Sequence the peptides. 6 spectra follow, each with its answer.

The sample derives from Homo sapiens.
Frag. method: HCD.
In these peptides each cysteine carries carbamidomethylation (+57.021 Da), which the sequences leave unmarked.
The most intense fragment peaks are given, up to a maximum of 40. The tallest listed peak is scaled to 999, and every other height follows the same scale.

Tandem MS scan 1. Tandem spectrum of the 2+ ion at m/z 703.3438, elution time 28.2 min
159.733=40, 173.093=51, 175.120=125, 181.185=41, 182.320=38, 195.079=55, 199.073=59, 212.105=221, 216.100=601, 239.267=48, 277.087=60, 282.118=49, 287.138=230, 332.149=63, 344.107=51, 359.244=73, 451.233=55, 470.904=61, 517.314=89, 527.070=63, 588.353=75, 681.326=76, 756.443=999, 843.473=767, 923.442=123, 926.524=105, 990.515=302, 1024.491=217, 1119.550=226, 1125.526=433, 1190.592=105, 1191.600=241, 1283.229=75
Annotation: 175.120: y1 +R | 359.244: y3 +AI | 517.314: y5 +SA | 588.353: y6 +A | 756.443: y8 +PA | 843.473: y9 +S | 990.515: y10 +M(ox) | 1119.550: y11 +E | 1190.592: y12 +A | 216.100: b2 +SQ | 287.138: b3 +A | 199.073: b2-17 | 277.087: internal EM(ox)
Peptide: SQAEM(ox)SPAASAAIR
Probability correct: 0.99
Runners-up: none
Cleavages seen: 9 of 13
Taxon: Homo sapiens

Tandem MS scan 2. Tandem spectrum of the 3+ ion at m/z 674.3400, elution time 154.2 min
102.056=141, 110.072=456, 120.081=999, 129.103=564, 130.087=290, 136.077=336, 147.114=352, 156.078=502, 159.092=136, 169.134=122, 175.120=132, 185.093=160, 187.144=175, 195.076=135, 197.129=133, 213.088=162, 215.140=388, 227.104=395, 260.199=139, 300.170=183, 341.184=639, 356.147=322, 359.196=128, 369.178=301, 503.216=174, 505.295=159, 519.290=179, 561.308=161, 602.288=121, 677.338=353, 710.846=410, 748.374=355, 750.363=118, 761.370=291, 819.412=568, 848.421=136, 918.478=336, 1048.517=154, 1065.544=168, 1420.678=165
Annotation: 156.078: y1 +H | 677.338: y6 | 748.374: y7 +A | 819.412: y8 +A | 918.478: y9 +V | 1065.544: y10 +F | 1420.678: y13 +PEE | 710.846: y13^2+ | 761.370: y14^2+ +T | 213.088: b2-18 | 369.178: b4-18 | 102.056: a1 | 187.144: internal IT-28 | 197.129: internal IT-18 | 215.140: internal IT | 227.104: internal PE | 356.147: internal PEE | 503.216: internal PEEF | 110.072: imm(H) | 120.081: imm(F)
Peptide: ETGVITPEEFVAAGDHLVH
Probability correct: 0.99
Runners-up: none
Cleavages seen: 8 of 18
Taxon: Homo sapiens

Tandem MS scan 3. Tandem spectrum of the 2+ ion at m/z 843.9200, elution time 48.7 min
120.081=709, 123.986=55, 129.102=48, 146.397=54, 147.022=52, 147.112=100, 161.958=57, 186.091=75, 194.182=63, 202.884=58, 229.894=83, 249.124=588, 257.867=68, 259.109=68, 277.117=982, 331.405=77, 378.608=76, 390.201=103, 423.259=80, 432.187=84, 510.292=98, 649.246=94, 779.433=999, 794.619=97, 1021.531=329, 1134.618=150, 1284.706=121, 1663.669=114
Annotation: 147.112: y1 +K | 423.259: y3 +YL | 510.292: y4 +S | 779.433: y7 +PAT | 1021.531: y9 +NQ | 1134.618: y10 +L | 277.117: b2 +FE | 129.102: y1-18 | 259.109: b2-18 | 249.124: a2 | 390.201: internal FEL | 120.081: imm(F)
Peptide: FEFELNQPATSYLK
Probability correct: 0.99
Runners-up: none
Cleavages seen: 7 of 13
Taxon: Homo sapiens

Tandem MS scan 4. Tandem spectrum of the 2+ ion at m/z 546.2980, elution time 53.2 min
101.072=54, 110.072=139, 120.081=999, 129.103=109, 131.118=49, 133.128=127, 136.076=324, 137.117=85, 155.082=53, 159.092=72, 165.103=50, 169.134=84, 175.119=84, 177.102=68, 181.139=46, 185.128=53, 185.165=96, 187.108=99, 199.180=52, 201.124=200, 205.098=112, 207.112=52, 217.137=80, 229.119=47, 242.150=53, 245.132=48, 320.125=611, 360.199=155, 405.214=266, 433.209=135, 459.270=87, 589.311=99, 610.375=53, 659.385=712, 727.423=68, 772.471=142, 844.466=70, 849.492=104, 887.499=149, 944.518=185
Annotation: 175.119: y1 +R | 360.199: y3 +GQ | 459.270: y4 +V | 659.385: y6 +IS | 772.471: y7 +I | 887.499: y8 +D | 944.518: y9 +G | 205.098: b2 +FG | 320.125: b3 +D | 433.209: b4 +I | 177.102: a2 | 405.214: a4 | 187.108: internal SV | 201.124: internal IS | 229.119: internal DI | 101.072: imm(Q) | 120.081: imm(F)
Peptide: FGDIISVGQR
Probability correct: 0.99
Runners-up: none
Cleavages seen: 7 of 9
Taxon: Homo sapiens

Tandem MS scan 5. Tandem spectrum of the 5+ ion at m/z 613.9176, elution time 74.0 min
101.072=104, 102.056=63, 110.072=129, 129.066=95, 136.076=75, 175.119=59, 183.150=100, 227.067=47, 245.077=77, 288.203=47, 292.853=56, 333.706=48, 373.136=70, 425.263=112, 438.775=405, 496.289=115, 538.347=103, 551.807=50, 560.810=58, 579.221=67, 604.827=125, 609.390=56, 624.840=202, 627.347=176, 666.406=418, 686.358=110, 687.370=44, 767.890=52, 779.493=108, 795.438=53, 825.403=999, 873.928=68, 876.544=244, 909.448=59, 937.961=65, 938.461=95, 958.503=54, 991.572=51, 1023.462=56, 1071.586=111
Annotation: 175.119: y1 +R | 288.203: y2 +L | 425.263: y3 +H | 538.347: y4 +I | 609.390: y5 +A | 666.406: y6 +G | 333.706: y6^2+ | 779.493: y7 +L | 876.544: y8 +P | 438.775: y8^2+ | 292.853: y8^3+ | 991.572: y9 +D | 496.289: y9^2+ | 560.810: y10^2+ +E | 624.840: y12^2+ +GA | 627.347: b5 | 795.438: b7 +PA | 958.503: b8 +Y | 1071.586: b9 +L | 604.827: b10^2+ +H | 686.358: b11^2+ +Y | 767.890: b12^2+ +Y | 825.403: b13^2+ +D | 873.928: b14^2+ +P | 909.448: b15^2+ +A | 937.961: b16^2+ +G | 551.807: y10-18^2+ | 101.072: internal AG-28 | 129.066: internal AG | 227.067: internal ED-18 | 245.077: internal ED | 373.136: internal GAED | 579.221: internal HYYD | 102.056: imm(E) | 110.072: imm(H) | 136.076: imm(Y) | 938.461: b16^2+ 13C
Peptide: ILREDPAYLHYYDPAGAEDPLGAIHLR
Probability correct: 0.99
Runners-up: none
Cleavages seen: 21 of 26
Taxon: Homo sapiens

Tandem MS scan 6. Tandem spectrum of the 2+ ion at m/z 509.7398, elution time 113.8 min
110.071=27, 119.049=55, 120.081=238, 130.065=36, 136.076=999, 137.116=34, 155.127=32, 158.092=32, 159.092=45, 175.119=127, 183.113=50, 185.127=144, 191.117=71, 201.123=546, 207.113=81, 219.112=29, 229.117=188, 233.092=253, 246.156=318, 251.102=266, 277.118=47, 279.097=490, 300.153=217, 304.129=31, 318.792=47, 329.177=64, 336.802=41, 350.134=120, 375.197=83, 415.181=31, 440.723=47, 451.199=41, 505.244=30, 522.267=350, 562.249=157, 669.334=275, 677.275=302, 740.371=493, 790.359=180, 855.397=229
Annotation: 175.119: y1 +R | 246.156: y2 +A | 375.197: y3 +E | 522.267: y4 +F | 669.334: y5 +F | 740.371: y6 +A | 855.397: y7 +D | 279.097: b2 +YD | 350.134: b3 +A | 158.092: y1-17 | 505.244: y4-17 | 251.102: a2 | 191.117: internal AF-28 | 219.112: internal AF | 277.118: internal FE | 120.081: imm(F) | 136.076: imm(Y)
Peptide: YDAFFEAR
Probability correct: 0.90
Runners-up: none
Cleavages seen: 7 of 7
Taxon: Homo sapiens